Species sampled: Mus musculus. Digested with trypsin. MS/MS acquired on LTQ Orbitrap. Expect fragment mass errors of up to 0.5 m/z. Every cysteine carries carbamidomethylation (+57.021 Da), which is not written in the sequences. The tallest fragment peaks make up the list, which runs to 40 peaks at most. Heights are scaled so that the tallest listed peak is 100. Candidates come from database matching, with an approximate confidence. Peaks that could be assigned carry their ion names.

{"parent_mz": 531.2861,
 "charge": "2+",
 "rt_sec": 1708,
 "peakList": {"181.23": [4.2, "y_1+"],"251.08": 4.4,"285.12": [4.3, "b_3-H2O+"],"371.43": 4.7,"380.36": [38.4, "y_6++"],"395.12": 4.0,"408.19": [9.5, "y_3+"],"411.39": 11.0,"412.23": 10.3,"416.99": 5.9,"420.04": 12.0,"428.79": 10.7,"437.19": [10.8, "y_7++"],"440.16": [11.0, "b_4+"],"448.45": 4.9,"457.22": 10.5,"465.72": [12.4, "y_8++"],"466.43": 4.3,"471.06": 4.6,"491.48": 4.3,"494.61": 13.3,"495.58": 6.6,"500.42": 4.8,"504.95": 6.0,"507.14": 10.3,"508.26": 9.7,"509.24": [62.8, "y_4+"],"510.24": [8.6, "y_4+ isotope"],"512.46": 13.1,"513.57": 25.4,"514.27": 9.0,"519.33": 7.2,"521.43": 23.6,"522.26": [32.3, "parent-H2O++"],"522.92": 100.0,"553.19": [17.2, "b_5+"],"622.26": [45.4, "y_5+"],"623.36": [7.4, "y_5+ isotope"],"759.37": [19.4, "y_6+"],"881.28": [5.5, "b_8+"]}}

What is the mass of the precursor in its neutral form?
It is 1060.558 Da, since (m/z − 1.00728) × 2 gives that value.

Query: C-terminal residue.
R (arginine).

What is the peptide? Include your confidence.
MGNHLTNLR(+6), probability 99%

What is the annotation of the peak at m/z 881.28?
The ion observed at m/z 881.28 is b_8+. It represents the first 8 residues (MGNHLTNL), charge 1+.